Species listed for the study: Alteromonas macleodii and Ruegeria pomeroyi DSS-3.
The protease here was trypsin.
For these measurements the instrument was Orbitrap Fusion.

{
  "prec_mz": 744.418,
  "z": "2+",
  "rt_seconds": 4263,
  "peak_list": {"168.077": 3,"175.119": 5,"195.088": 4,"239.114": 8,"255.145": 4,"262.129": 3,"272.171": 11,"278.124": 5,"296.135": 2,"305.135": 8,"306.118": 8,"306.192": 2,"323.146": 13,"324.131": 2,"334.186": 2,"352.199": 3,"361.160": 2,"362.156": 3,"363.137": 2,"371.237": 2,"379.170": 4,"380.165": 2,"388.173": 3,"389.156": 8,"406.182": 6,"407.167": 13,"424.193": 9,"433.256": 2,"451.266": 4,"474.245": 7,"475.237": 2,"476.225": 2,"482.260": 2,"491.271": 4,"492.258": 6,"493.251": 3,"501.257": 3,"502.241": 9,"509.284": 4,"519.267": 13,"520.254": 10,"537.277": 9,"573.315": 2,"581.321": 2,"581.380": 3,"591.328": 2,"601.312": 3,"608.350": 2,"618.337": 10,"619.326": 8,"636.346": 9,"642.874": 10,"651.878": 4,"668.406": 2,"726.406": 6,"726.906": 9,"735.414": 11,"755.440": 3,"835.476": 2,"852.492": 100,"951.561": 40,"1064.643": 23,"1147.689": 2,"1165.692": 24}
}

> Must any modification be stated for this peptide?
No modification to report.

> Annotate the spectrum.
175.119,y1 +R
272.171,y2 +P
371.237,y3 +V
581.380,y5 +PL
668.406,y6 +S
755.440,y7 +S
852.492,y8 +P
951.561,y9 +V
1064.643,y10 +I
1165.692,y11 +T
651.878,y12^2 +H
323.146,b3 +QGH
424.193,b4 +T
537.277,b5 +I
636.346,b6 +V
255.145,y2-NH3
1147.689,y11-H2O
642.874,y12-H2O^2
168.077,b2-H2O
305.135,b3-H2O
306.118,b3-NH3
406.182,b4-H2O
407.167,b4-NH3
519.267,b5-H2O
520.254,b5-NH3
618.337,b6-H2O
509.284,a5
608.350,a6
735.414,p-H2O^2
195.088,internal GH
239.114,internal HT
278.124,internal GHT-H2O
296.135,internal GHT
334.186,internal HTI-H2O
352.199,internal HTI
451.266,internal HTIV
482.260,internal PSSPL

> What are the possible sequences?
QGHTIVPSSPLVPR (prob. 99%)